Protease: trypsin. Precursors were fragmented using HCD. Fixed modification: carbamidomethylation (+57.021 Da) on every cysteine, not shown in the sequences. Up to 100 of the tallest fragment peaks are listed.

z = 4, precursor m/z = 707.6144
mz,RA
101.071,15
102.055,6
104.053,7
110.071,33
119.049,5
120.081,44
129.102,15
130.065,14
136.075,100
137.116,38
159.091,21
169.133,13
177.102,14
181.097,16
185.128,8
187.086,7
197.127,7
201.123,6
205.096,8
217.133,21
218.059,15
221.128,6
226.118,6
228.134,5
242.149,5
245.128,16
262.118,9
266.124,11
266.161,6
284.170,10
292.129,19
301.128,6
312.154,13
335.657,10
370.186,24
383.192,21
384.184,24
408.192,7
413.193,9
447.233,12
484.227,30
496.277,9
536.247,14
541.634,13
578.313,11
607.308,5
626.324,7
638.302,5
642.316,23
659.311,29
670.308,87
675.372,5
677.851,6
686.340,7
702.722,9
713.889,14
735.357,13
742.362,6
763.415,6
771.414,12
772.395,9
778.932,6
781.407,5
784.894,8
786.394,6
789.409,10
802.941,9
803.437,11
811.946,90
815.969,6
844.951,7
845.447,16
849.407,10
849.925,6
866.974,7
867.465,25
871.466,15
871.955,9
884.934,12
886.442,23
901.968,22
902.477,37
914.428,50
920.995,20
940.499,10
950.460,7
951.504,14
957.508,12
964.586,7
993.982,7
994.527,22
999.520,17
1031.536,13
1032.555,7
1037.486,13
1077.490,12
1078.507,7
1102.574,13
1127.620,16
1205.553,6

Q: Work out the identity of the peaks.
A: 284.17 y2, 447.23 y3, 659.31 y5, 772.40 y6, 886.44 y7, 999.52 y8, 1127.62 y9, 713.89 y12^2, 763.42 y13^2, 811.95 y14^2, 541.63 y14^3, 957.51 y16^2, 266.12 b2, 413.19 b3, 484.23 b4, 670.31 b5, 335.66 b5^2, 384.18 b6^2, 914.43 b7, 1077.49 b8, 1205.55 b9, 129.10 y1-H2O, 266.16 y2-H2O, 802.94 y14-H2O^2, 803.44 y14-NH3^2, 866.97 y15-H2O^2, 867.47 y15-NH3^2, 642.32 a5, 169.13 internal PV-CO, 185.13 internal AI, 197.13 internal PV, 217.13 internal PF-CO, 226.12 internal QP, 228.13 internal LN, 245.13 internal PF, 292.13 internal YQ, 301.13 internal YH, 312.15 internal PVD, 383.19 internal PVDA, 408.19 internal PFY, 496.28 internal PVDAI, 536.25 internal PFYQ, 101.07 immonium Q, 110.07 immonium H, 120.08 immonium F, 136.08 immonium Y, 159.09 immonium W

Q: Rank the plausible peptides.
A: HQFAWPFYQPVDAIKLNLPDYHK [secure, 99%]

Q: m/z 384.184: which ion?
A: It is b6^2 at m/z 384.184: the first 6 residues (HQFAWP), charge 2+.

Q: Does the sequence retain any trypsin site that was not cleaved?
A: Missed after K15; count 1.

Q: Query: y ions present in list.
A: y2, y3, y5, y6, y7, y8, y9, y12, y13, y14 and y16.